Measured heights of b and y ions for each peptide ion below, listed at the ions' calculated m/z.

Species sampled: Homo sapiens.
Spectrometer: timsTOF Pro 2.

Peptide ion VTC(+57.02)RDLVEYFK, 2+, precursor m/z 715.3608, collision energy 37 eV
294.181=100 (y2)
457.245=47 (y3)
586.287=31 (y4)
632.282=92 (b5)
745.366=49 (b6)
844.435=92 (b7)
913.467=47 (y7)
973.477=46 (b8)
1136.541=45 (b9)
1283.609=44 (b10)

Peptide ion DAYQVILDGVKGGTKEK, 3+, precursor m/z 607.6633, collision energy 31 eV
350.135=17 (b3)
374.222=22 (y7++)
404.250=17 (y3)
452.267=25 (y9++)
478.193=16 (b4)
505.298=13 (y4)
509.780=27 (y10++)
562.320=12 (y5)
566.322=29 (y11++)
577.262=25 (b5)
601.824=31 (b11++)
619.341=7 (y6)
622.864=98 (y12++)
672.398=100 (y13++)
709.370=25 (b14++)
736.428=50 (y14++)
747.436=30 (y7)
773.417=28 (b15++)
817.959=44 (y15++)
846.504=22 (y8)
853.478=16 (y16++)
903.526=20 (y9)
1018.553=14 (y10)
1131.637=25 (y11)
1244.721=17 (y12)
1343.789=12 (y13)

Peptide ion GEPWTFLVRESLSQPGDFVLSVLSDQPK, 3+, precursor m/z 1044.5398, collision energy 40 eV
244.166=29 (y2)
372.224=29 (y3)
470.203=48 (b4)
487.251=44 (y4)
571.251=38 (b5)
574.283=40 (y5)
674.361=50 (y12++)
687.367=86 (y6)
708.370=47 (b12++)
718.320=39 (b6)
751.398=81 (y14++)
751.886=76 (b13++)
786.436=66 (y7)
815.428=29 (y15++)
815.915=100 (b14++)
831.404=33 (b7)
858.944=27 (y16++)
864.441=33 (b15++)
873.468=69 (y8)
915.486=49 (y17++)
930.472=51 (b8)
950.465=39 (b17++)
986.552=68 (y9)
1023.523=59 (y19++)
1024.000=18 (b18++)
1073.534=51 (b19++)
1085.620=48 (y10)
1101.574=33 (y20++)
1130.076=20 (b20++)
1173.592=44 (b21++)
1207.650=35 (y22++)
1215.616=18 (b10)
1223.126=33 (b22++)
1232.688=31 (y11)
1279.668=36 (b23++)
1281.184=31 (y23++)
1302.648=20 (b11)
1331.708=23 (y24++)
1404.737=18 (y13)
1415.732=15 (b12)
1473.274=39 (y26++)
1501.790=12 (y14)
1502.764=59 (b13)
1629.848=4 (y15)
1630.822=12 (b14)

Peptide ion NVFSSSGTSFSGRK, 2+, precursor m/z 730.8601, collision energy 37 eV
214.119=44 (b2)
361.187=73 (b3)
447.267=61 (y4)
448.219=45 (b4)
594.336=21 (y5)
622.283=16 (b6)
681.368=48 (y6)
782.416=43 (y7)
839.437=97 (y8)
867.384=27 (b9)
926.469=38 (y9)
1013.501=100 (y10)
1100.533=16 (y11)
1247.601=50 (y12)